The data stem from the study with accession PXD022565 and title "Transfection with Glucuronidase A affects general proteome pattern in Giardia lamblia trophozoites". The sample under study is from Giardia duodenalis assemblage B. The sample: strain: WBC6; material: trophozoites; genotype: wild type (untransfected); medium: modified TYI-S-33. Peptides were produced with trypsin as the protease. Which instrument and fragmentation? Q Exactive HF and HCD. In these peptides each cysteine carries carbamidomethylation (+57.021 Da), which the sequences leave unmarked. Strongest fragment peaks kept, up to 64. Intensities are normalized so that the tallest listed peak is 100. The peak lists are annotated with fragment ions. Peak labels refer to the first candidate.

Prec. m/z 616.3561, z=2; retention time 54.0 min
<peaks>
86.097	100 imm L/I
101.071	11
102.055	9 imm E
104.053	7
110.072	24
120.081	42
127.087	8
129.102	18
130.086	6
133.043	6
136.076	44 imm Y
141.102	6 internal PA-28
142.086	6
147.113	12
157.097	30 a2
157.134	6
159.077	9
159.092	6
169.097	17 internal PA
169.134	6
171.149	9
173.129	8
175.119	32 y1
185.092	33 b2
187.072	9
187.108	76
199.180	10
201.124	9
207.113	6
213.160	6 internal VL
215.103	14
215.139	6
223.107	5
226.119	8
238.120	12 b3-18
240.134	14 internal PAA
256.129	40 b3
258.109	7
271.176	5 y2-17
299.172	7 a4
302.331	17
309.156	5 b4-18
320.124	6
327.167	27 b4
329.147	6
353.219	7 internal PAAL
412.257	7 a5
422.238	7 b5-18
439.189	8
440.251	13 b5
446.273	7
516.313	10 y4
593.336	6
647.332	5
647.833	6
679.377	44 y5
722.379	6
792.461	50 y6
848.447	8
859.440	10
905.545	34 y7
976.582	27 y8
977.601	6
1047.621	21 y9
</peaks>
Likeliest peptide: SPAALLYEVLR (prob. 99%)
Molecular formula: C57H94N14O16; Theoretical neutral mass: 1230.6972 Da; Precursor error: +0.3 ppm; Cleavages seen: 7 of 10; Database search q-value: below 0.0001; Source protein: Uncharacterized protein (QR46_2603, A0A132NTN4); Protein positions: 1604-1614; Observed mass: 1230.698 Da; Order not fixed by the main ion series: S1-P2, E8-L10